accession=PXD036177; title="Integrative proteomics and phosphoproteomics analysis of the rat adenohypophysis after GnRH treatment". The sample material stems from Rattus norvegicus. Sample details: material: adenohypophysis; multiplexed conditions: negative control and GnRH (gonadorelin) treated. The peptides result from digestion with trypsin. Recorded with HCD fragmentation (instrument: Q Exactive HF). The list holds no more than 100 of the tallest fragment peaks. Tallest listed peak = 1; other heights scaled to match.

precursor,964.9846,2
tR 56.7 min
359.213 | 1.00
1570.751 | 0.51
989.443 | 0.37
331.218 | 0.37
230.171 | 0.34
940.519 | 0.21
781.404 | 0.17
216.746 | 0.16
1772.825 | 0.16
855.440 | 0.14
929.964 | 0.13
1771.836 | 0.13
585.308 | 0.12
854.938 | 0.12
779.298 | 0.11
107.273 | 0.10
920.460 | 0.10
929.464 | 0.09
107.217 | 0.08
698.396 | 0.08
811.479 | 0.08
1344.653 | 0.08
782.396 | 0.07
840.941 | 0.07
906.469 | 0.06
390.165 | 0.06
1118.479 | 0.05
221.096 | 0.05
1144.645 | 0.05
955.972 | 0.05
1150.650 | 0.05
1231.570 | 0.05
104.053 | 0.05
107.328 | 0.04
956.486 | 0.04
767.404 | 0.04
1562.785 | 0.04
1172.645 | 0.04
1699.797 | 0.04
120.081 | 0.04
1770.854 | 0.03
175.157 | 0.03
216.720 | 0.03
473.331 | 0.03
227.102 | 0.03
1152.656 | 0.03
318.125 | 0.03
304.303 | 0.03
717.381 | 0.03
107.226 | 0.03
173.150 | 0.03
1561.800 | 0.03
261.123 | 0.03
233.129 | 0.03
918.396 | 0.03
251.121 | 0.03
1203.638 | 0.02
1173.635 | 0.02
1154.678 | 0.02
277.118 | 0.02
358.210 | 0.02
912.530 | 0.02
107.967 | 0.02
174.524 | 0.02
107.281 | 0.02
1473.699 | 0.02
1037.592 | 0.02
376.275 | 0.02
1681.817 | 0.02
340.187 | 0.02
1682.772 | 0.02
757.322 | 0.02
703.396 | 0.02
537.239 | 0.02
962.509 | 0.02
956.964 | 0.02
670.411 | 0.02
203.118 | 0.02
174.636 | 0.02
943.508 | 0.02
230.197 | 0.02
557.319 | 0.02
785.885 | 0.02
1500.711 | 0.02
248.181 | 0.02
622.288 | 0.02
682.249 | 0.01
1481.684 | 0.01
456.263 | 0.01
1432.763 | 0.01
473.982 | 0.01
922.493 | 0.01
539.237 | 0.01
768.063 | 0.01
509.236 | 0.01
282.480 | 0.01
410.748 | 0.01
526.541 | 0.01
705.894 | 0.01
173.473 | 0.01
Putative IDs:
  (tmt)-EPELLEPIPYEFMA with a sodium ion in place of a proton (+21.982 Da); the site is not settled, 0.90
Precursor neutral mass: 1927.955 Da
Fragment annotation:
| m/z | ion |
|---|---|
| 104.053 | immonium M |
| 120.081 | immonium F |
| 221.096 | y(2) |
| 227.102 | internal-PE |
| 230.171 | whole tag |
| 233.129 | internal-PY-CO |
| 261.123 | internal-PY |
| 331.218 | a(1) |
| 340.187 | internal-PEL |
| 359.213 | b(1) |
| 456.263 | b(2) |
| 557.319 | a(3) |
| 585.308 | b(3) |
| 622.288 | internal-PIPYE(na) |
| 682.249 | y(5) |
| 698.396 | b(4) |
| 779.298 | y(6) |
| 811.479 | b(5) |
| 912.530 | a(6) |
| 940.519 | b(6) |
| 955.972 | precursor-H2O 2+ |
| 989.443 | y(8) |
| 1118.479 | y(9) |
| 1150.650 | b(8) |
| 1231.570 | y(10) |
| 1344.653 | y(11) |
| 1473.699 | y(12) |
| 1561.800 | b(11) |
| 1570.751 | y(13) |